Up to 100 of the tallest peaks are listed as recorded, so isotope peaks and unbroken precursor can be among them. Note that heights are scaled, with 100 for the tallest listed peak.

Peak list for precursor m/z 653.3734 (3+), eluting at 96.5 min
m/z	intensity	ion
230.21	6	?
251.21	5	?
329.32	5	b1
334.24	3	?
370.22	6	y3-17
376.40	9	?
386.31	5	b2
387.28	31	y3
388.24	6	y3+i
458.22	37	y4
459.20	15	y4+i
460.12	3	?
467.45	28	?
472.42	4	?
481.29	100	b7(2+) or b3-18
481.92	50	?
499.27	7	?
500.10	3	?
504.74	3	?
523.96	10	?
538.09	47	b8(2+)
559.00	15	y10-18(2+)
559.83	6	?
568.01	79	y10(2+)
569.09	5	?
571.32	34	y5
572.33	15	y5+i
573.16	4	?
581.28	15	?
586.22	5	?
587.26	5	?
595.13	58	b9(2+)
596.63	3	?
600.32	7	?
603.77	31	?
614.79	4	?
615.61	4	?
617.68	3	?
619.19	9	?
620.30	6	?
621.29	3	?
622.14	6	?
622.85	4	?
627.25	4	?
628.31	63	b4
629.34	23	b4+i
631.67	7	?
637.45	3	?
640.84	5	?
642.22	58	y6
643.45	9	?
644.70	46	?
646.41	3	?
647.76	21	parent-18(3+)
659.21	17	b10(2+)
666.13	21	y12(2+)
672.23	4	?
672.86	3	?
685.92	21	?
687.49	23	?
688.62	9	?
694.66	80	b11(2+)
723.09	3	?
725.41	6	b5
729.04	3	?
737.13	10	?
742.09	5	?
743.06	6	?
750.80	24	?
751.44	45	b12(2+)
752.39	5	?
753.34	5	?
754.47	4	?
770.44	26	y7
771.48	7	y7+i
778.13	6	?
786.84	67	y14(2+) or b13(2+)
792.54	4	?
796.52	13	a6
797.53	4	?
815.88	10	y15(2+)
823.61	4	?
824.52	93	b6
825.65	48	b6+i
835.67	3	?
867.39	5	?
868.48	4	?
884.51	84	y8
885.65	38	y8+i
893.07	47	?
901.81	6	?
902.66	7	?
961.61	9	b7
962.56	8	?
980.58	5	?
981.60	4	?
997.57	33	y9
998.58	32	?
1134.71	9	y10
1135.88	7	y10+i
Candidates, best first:
1) (tmt)-VGLEPVHLNQALAPDR	near certain
Formula: C84[13C]4H145N24[15N]O25 | Error: +1.8 ppm | Bond coverage: 12 of 15 | Source protein: Hect e3 ubiquitin (PAPYR_5611, A0ABQ8UHC6) | Protein positions: 1542-1557 | Neutral mass: 1957.098 Da

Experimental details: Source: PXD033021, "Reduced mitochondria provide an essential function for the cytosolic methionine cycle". The analysed material came from Paratrimastix pyriformis. Conditions of this sample: material: cells; tmt channels: differential centrifugation subcellular fractions (LOPIT). Peptides were generated by digestion with trypsin. Peptides were fragmented with CID and the spectra were recorded on Orbitrap Fusion. Low-resolution MS/MS; allow 0.5 m/z on fragment masses.